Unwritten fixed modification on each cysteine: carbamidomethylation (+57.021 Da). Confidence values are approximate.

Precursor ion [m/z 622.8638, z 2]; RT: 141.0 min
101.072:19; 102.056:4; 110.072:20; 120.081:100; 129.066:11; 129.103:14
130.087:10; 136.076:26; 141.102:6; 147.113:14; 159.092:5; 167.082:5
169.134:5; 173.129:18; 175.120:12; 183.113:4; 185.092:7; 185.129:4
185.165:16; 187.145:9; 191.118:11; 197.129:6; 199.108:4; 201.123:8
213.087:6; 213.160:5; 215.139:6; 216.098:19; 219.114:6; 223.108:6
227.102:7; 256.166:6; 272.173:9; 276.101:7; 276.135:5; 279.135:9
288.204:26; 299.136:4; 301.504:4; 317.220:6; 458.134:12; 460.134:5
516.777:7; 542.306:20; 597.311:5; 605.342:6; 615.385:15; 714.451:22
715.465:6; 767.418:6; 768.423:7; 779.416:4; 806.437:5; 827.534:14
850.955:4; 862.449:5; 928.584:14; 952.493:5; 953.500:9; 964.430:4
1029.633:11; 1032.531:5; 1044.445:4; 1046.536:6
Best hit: TNTTLVVLDIR
Probability: 99%
Modifications: none | Theoretical neutral mass: 1243.7136 Da | Precursor mass error: -0.4 ppm | Intensity explained: 20% | Cleavages seen: 7 of 10 | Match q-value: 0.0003 | Neutral mass: 1243.713 Da | Order taken from the database: T1-N2, V7-D9
Ions assigned: 175.120 is y1, 288.204 is y2, 615.385 is y5, 714.451 is y6, 827.534 is y7, 928.584 is y8, 1029.633 is y9, 216.098 is b2, 299.136 is b3-H2O

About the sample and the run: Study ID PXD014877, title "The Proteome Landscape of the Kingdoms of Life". Sample conditions: organism: Gallus gallus; fraction: high-pH fraction 7. The digestion used trypsin. Run on Q Exactive, fragmented with HCD.